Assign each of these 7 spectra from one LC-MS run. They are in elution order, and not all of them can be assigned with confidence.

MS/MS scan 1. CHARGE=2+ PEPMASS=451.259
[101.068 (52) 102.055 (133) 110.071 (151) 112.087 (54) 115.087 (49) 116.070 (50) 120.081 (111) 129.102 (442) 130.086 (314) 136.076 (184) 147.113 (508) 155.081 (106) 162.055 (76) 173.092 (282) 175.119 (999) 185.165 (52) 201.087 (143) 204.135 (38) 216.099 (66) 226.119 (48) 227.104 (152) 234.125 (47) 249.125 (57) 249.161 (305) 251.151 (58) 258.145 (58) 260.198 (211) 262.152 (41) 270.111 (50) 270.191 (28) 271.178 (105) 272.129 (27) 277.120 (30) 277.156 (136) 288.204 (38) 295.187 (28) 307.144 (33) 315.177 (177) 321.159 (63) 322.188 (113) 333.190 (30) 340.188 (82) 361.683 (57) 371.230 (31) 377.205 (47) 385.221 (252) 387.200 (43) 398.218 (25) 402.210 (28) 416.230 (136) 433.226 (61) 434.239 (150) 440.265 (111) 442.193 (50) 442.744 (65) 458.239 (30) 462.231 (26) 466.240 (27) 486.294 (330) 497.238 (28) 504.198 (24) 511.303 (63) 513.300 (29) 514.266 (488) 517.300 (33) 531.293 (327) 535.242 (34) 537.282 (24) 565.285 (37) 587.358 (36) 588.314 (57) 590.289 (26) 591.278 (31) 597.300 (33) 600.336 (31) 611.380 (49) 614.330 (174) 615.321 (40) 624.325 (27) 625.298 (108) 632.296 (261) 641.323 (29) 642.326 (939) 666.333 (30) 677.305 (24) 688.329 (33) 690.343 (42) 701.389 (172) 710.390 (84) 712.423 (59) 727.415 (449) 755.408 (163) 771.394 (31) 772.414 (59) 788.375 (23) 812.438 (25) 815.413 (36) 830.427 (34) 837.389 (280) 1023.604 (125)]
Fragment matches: 147.113 y1 +K, 260.198 y2 +I, 517.300 y4 +EQ, 270.191 b2 +RI, 385.221 b3 +D, 514.266 b4 +E, 642.326 b5 +Q, 755.408 b6 +I, 129.102 y1-H2O, 130.086 y1-NH3, 371.230 y3-NH3, 497.238 b4-NH3, 249.125 b4-NH3^2+, 625.298 b5-NH3, 614.330 a5, 727.415 a6, 442.744 parent-NH3^2+, 102.055 imm. E, 112.087 imm. R-NH3
Proposed peptide: RIDEQIK (confidence 0.70)
Precursor neutral mass: 900.503 Da

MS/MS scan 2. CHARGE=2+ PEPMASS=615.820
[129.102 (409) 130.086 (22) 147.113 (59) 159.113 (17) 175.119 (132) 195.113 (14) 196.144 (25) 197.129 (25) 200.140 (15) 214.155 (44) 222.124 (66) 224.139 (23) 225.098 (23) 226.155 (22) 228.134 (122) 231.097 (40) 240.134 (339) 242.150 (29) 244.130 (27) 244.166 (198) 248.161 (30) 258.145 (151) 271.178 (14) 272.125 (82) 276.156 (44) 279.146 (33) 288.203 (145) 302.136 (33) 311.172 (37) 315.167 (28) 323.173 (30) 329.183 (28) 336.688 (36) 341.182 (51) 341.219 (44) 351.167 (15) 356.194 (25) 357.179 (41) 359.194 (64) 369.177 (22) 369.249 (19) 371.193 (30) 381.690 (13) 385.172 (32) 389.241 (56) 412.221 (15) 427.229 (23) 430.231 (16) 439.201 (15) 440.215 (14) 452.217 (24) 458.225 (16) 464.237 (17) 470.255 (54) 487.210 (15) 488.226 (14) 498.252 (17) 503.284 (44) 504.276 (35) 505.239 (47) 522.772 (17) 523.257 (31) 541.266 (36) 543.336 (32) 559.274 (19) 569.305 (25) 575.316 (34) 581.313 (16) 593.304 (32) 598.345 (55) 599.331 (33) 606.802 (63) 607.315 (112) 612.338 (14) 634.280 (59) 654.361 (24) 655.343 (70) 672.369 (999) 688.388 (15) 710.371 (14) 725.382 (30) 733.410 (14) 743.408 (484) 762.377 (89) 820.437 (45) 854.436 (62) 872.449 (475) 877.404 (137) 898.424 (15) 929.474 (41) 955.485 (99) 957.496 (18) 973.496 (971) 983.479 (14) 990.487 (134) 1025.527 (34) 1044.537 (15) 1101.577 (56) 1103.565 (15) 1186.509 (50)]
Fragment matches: no assignments
Proposed peptide: unassigned
Precursor neutral mass: 1229.625 Da

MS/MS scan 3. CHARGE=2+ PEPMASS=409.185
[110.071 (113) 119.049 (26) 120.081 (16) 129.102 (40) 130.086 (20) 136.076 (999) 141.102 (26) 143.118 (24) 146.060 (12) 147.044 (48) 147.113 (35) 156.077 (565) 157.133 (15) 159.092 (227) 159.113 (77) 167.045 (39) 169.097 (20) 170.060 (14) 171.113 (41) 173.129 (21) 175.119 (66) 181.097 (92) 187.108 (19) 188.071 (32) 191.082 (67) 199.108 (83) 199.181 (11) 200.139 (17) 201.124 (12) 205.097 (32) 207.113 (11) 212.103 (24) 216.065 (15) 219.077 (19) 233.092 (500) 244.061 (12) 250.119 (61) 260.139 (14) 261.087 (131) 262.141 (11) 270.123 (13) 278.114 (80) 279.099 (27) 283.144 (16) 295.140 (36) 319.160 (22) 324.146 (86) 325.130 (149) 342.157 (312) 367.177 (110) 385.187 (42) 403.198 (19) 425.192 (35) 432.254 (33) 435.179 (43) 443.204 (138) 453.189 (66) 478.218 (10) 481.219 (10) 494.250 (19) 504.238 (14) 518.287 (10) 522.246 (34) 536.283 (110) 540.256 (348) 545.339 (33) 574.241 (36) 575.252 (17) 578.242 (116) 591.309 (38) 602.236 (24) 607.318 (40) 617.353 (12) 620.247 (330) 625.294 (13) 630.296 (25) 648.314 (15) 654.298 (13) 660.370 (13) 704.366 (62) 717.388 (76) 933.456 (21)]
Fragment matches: no assignments
Proposed peptide: unknown
Precursor neutral mass: 816.355 Da

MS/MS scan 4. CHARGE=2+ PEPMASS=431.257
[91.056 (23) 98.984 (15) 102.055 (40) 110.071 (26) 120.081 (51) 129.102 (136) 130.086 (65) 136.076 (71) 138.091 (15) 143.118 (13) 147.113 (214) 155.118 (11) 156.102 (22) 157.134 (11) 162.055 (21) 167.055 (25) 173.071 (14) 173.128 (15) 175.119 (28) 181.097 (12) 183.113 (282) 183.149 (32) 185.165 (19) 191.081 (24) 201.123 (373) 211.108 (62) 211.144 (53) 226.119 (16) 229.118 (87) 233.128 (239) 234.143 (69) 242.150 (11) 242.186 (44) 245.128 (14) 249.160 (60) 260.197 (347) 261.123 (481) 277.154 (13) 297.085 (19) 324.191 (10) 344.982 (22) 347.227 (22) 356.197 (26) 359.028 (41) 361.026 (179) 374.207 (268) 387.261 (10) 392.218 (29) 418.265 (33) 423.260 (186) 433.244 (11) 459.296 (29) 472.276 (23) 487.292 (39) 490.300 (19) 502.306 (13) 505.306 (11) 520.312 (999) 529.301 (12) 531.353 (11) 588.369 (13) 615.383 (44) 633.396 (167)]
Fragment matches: 147.113 y1 +K, 260.197 y2 +L, 423.260 y3 +Y, 520.312 y4 +P, 633.396 y5 +L, 229.118 b2 +EV, 129.102 y1-H2O, 130.086 y1-NH3, 242.186 y2-H2O, 502.306 y4-H2O, 211.108 b2-H2O, 324.191 b3-H2O, 102.055 a1, 201.123 a2, 183.149 int. LP-CO, 211.144 int. LP, 233.128 int. PY-CO, 249.160 int. YL-CO, 261.123 int. PY, 277.154 int. YL, 374.207 int. LPY, 487.292 int. LPYL, 136.076 imm. Y
Proposed peptide: EVLPYLK (confidence 0.90)
Intensity explained: 76%; From protein: Dehydrogenase/reductase SDR family member 4 (g.16369, A0A1B6F9X4); Precursor neutral mass: 860.499 Da

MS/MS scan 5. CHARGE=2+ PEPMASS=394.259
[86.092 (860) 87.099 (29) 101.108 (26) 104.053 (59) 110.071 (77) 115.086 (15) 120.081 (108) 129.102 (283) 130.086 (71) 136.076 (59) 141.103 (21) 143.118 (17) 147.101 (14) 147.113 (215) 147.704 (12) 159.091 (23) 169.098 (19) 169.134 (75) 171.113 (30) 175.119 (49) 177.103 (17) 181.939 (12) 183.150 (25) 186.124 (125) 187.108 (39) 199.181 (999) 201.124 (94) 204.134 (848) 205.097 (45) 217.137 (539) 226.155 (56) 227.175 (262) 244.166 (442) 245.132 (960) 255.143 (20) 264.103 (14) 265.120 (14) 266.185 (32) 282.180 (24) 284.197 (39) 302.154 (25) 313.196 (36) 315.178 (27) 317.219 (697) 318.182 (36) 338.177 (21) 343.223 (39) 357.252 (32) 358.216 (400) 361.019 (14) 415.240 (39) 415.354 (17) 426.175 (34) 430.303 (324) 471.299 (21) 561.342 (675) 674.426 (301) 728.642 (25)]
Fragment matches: 147.113 y1 +K, 204.134 y2 +G, 317.219 y3 +I, 430.303 y4 +L, 561.342 y5 +M, 674.426 y6 +L, 227.175 b2 +IL, 358.216 b3 +M, 471.299 b4 +L, 129.102 y1-H2O, 130.086 y1-NH3, 186.124 y2-H2O, 187.108 y2-NH3, 199.181 a2, 143.118 int. IG-CO, 171.113 int. IG, 217.137 int. LM-CO, 245.132 int. LM, 284.197 int. LIG, 415.240 int. MLIG, 101.108 imm. K, 104.053 imm. M
Proposed peptide: ILMLIGK (confidence 0.98)
Intensity explained: 74%; Precursor neutral mass: 786.503 Da

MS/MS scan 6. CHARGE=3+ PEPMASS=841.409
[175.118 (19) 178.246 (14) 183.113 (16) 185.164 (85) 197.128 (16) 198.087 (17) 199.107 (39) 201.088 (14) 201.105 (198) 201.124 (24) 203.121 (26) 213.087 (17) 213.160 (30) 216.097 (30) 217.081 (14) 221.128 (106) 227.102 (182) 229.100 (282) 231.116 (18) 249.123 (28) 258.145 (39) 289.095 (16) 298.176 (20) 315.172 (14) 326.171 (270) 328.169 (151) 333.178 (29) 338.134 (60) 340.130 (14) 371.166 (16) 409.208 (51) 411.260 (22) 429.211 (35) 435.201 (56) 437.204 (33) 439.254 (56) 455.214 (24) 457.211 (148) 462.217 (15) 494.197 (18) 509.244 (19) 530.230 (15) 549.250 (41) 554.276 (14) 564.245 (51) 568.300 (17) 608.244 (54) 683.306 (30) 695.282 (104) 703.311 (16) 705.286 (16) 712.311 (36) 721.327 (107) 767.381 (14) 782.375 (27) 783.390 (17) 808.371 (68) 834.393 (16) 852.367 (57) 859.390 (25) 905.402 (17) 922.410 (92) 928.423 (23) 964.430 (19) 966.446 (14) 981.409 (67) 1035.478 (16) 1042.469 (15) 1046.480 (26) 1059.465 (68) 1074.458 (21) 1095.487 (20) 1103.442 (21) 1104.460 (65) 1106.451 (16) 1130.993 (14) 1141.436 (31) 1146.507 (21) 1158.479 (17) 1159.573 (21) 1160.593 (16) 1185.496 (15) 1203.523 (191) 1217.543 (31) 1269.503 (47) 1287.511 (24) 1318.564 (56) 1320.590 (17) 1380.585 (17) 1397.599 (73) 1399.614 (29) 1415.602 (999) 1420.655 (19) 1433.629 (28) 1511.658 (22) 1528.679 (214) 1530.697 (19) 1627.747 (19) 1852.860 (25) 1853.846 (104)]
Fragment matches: no assignments
Proposed peptide: no reliable match
Precursor neutral mass: 2521.205 Da

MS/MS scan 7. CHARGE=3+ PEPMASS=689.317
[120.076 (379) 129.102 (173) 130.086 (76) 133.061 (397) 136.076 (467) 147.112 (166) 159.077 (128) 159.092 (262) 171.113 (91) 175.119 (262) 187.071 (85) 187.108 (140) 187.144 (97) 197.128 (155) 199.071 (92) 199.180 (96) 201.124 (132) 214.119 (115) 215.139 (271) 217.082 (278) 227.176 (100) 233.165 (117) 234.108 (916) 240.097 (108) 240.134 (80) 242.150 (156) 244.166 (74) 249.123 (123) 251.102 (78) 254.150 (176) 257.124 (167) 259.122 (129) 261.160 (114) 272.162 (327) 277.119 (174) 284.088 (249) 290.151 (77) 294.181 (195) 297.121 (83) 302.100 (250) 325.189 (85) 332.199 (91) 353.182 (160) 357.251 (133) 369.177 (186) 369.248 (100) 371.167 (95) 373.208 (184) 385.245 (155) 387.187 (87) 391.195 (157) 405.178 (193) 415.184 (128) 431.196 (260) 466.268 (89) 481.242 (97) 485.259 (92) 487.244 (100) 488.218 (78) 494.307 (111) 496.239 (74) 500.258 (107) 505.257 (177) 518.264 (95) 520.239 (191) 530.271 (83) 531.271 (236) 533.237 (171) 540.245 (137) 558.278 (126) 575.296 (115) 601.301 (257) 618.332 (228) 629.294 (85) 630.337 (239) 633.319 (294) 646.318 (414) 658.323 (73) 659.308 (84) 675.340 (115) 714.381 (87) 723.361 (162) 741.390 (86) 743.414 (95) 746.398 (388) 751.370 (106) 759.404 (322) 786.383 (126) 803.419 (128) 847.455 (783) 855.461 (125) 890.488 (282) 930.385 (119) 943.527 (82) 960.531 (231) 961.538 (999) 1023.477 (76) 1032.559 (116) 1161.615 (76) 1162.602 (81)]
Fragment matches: no assignments
Proposed peptide: no confident match
Precursor neutral mass: 2064.929 Da

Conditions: Experimental condition: organism: Cuerna striata; material: spermatostyles (pooled from several males); extract: SDS-PAGE gel slice, in-gel tryptic digest; fraction: gel slice 4. The digesting enzyme was trypsin. For these measurements the instrument was Orbitrap Fusion Lumos.